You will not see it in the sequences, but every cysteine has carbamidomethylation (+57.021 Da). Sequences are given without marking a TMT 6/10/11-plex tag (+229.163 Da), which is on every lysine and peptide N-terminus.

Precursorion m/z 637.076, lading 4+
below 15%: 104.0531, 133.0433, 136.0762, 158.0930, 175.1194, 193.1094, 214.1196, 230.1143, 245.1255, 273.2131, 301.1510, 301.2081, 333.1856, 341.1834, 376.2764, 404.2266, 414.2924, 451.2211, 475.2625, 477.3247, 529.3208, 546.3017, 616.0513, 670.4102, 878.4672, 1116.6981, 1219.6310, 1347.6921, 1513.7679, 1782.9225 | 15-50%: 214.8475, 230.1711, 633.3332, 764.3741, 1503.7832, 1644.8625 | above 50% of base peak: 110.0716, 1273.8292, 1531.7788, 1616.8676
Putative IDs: {"ALDCSSSIRQPSLHMSAAAASR": "99%"}
Modified residues: only the fixed ones
Molecular formula: C101[13C]4H178N33[15N]O35S2
Explained intensity: 79%
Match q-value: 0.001
From protein: Metastasis-associated protein MTA2 (MTA2, O94776)
Location: 206-227
Protein's organism: Homo sapiens
Order taken from the database: C4-R9, P11-S12, A20-S21
Explained peaks: 175.1194: y1+; 333.1856: y3+; 404.2266: y4+; 475.2625: y5+; 546.3017: y6+; 633.3332: y7+; 764.3741: y8+; 451.2211: y9++; 301.1510: y9+++; 301.2081: b1+; 414.2924: b2+; 529.3208: b3+; 1219.6310: b9+; 1347.6921: b10+; 1531.7788: b12+; 1644.8625: b13+; 158.0930: y1-NH3+; 245.1255: y2-NH3+; 1513.7679: b12-H2O+; 273.2131: a1+; 1503.7832: a12+; 1616.8676: a13+; 214.1196: AAA internal; 230.1143: SAA internal; 104.0531: imm M; 110.0716: imm H; 133.0433: imm C(cam); 230.1711: intact tag

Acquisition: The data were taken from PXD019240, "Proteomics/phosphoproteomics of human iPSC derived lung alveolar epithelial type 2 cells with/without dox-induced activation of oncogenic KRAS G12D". The sample was taken from Homo sapiens. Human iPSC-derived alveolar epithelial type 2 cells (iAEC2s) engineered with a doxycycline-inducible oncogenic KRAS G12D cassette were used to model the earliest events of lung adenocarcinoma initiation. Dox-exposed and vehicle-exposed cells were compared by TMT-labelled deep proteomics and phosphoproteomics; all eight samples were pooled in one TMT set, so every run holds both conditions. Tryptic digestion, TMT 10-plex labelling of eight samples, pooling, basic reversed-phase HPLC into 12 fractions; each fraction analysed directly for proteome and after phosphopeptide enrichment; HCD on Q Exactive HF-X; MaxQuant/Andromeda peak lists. Sample conditions: strain: iPSC line with NKX2-1 GFP and SFTPC tdTomato reporters; material: iPSC-derived alveolar epithelial type 2 cells; genotype: doxycycline-inducible KRAS G12D in AAVS1; extract: whole proteome; tmt mix: doxycycline vs vehicle. enzyme=trypsin. Data acquired on Q Exactive HF-X. Note that fragments of known charge are reported as if singly charged.